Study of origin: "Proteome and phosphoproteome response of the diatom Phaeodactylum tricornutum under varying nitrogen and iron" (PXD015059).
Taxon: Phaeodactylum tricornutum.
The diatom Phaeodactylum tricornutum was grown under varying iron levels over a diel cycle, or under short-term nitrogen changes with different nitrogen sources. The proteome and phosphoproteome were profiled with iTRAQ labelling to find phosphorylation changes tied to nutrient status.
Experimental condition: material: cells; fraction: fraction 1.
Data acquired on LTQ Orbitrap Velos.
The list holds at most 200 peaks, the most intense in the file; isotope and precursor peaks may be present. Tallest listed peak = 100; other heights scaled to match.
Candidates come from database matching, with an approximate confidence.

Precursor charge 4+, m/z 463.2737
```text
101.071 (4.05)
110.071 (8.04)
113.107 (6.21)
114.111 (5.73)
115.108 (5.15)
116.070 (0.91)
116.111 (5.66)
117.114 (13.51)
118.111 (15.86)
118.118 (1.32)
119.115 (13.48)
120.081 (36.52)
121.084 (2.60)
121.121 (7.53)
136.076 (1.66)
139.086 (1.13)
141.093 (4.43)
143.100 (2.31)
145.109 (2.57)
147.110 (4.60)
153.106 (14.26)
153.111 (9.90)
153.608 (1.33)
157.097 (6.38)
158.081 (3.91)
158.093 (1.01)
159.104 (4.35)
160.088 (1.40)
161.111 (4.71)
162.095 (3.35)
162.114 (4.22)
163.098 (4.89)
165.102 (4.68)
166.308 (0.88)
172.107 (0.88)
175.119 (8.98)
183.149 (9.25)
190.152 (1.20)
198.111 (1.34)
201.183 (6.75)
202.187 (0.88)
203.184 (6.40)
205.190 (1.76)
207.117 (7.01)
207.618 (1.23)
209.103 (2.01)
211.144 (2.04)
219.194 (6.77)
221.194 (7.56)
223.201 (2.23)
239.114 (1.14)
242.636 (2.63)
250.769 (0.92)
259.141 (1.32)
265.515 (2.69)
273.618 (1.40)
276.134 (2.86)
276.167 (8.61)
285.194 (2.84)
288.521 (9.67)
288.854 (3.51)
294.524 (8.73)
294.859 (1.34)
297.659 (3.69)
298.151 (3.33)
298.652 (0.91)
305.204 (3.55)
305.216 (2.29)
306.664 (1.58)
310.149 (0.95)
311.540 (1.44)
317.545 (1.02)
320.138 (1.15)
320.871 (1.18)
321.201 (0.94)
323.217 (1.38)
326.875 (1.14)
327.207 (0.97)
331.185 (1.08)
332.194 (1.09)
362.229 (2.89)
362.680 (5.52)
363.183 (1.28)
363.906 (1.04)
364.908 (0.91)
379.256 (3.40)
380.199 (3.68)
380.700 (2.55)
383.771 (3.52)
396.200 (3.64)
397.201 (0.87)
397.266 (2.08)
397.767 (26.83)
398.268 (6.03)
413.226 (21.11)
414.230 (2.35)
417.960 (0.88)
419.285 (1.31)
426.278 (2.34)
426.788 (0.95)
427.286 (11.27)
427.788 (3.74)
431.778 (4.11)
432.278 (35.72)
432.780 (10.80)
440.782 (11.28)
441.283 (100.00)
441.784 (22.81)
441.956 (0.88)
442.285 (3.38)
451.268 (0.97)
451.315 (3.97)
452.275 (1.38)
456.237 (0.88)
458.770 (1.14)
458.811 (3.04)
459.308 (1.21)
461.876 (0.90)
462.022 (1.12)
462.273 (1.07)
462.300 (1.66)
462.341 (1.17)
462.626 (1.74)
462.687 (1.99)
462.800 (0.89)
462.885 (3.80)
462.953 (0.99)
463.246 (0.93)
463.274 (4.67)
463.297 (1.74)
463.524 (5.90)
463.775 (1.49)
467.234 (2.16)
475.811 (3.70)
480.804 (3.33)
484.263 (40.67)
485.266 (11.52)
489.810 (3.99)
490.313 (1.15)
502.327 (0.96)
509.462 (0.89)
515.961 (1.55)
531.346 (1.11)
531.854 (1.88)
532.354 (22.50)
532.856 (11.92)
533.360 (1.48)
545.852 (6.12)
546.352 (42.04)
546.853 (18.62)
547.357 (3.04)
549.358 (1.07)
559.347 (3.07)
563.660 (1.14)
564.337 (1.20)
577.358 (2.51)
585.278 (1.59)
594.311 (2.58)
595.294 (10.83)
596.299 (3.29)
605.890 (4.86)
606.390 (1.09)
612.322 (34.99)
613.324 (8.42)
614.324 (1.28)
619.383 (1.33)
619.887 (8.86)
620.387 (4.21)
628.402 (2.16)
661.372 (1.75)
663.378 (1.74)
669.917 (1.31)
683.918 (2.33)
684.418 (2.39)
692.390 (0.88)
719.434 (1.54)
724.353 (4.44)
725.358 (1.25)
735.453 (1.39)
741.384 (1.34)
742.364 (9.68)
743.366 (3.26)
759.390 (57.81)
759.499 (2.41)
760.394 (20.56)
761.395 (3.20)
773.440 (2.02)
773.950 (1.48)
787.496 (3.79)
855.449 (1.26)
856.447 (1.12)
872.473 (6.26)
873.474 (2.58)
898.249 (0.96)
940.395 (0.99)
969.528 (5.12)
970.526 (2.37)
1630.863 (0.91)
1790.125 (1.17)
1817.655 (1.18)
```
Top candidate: (+304.21)-GK(+304.21)SPIFQAHTR
Reliability: near certain
Close rivals: none close
Modified residues: an iTRAQ 8-plex tag on the N-terminus and an iTRAQ 8-plex tag on K2
Theoretical neutral mass: 1849.0784 Da
Explained intensity: 66%
Observed mass: 1849.066 Da
Residues whose order the peaks leave open: none
Annotation: 175.119 (y1+), 276.167 (y2+), 413.226 (y3+), 207.117 (y3++), 484.263 (y4+), 242.636 (y4++), 162.095 (y4+++), 612.322 (y5+), 306.664 (y5++), 759.390 (y6+), 380.199 (y6++), 872.473 (y7+), 969.528 (y8+), 362.229 (b1+), 397.767 (b2++), 441.283 (b3++), 489.810 (b4++), 546.352 (b5++), 619.887 (b6++), 683.918 (b7++), 719.434 (b8++), 158.093 (y1-NH3+), 259.141 (y2-NH3+), 396.200 (y3-NH3+), 198.111 (y3-H2O++), 467.234 (y4-NH3+), 594.311 (y5-H2O+), 595.294 (y5-NH3+), 297.659 (y5-H2O++), 298.151 (y5-NH3++), 741.384 (y6-H2O+), 742.364 (y6-NH3+), 855.449 (y7-NH3+), 432.278 (b3-H2O++), 480.804 (b4-H2O++), 458.770 (p-H2O++++), 463.274 (p++++), 183.149 (int. PI-CO), 209.103 (int. AH), 211.144 (int. PI), 239.114 (int. HT), 276.134 (int. FQ), 310.149 (int. AHT), 101.071 (imm. Q), 110.071 (imm. H), 305.216 (intact tag), 113.107 (tag reporter), 114.111 (tag reporter), 115.108 (tag reporter), 116.111 (tag reporter), 117.114 (tag reporter), 118.111 (tag reporter), 118.118 (tag reporter), 119.115 (tag reporter), 121.121 (tag reporter), 207.618 (y3++ 13C), 298.652 (y5-NH3++ 13C), 380.700 (y6++ 13C), 397.201 (y3-NH3+ 13C), 398.268 (b2++ 13C), 414.230 (y3+ 13C), 432.780 (b3-H2O++ 13C), 441.784 (b3++ 13C), 442.285 (b3++ 13C2), 463.524 (p++++ 13C), 463.775 (p++++ 13C2), 485.266 (y4+ 13C), 490.313 (b4++ 13C), 546.853 (b5++ 13C), 547.357 (b5++ 13C2), 596.299 (y5-NH3+ 13C), 613.324 (y5+ 13C), 614.324 (y5+ 13C2), 620.387 (b6++ 13C), 684.418 (b7++ 13C), 743.366 (y6-NH3+ 13C), 760.394 (y6+ 13C), 761.395 (y6+ 13C2), 856.447 (y7-NH3+ 13C), 873.474 (y7+ 13C), 970.526 (y8+ 13C)